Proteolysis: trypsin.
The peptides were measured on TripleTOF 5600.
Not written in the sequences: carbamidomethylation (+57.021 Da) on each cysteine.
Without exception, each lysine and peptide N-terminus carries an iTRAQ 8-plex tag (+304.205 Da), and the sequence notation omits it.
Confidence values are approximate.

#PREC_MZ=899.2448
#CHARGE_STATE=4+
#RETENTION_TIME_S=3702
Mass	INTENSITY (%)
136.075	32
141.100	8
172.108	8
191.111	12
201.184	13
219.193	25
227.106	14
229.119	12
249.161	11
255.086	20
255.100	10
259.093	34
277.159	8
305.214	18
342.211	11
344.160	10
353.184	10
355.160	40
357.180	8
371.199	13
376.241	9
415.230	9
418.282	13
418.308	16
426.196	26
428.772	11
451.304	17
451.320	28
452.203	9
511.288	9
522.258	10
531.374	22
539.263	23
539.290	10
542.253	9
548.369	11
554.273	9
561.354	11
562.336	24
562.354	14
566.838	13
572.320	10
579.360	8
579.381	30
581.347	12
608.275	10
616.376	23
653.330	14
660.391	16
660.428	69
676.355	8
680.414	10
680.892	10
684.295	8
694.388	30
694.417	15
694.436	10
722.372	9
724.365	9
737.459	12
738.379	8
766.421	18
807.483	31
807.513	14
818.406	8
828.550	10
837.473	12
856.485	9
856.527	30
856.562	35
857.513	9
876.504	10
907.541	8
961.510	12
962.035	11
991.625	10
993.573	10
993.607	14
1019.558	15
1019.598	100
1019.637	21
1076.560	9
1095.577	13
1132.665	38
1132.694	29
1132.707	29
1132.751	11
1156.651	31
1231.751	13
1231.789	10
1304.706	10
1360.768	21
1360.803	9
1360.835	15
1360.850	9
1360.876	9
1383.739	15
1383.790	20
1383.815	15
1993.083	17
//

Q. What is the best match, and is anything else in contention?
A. LLEPVYLVEIQAPEQALGGIYSVLN[Deamidated]QK
Probability: 0.99
Runners-up: none close

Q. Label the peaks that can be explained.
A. 136.075 is immonium Y; 305.214 is intact tag; 355.160 is int(PEQ); 357.180 is int(LN[Deamidated]Q); 418.308 is b1; 426.196 is int(QAPE); 451.320 is y1; 531.374 is b2; 539.290 is int(PEQAL); 562.354 is y2-NH3; 579.381 is y2; 660.428 is b3; 694.417 is y3; 807.483 is y4; 828.550 is a5; 856.562 is b5; 961.510 is y15(2+); 991.625 is a6; 993.573 is y6; 1019.598 is b6; 1132.694 is b7; 1156.651 is y7; 1231.751 is b8; 1360.768 is y22-H2O(2+); 1360.803 is b9; 1383.790 is y10; 1993.083 is y16

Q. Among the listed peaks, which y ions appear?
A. y1, y2, y3, y4, y6, y7, y10, y15 and y16.

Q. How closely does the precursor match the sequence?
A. Since the calculated m/z is 899.2627, the error works out to -19.9 ppm.

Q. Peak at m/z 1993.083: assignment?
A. At m/z 1993.083: y16, corresponding to the last 16 residues (APEQALGGIYSVLNQK), charge 1+.

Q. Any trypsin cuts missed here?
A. None were missed.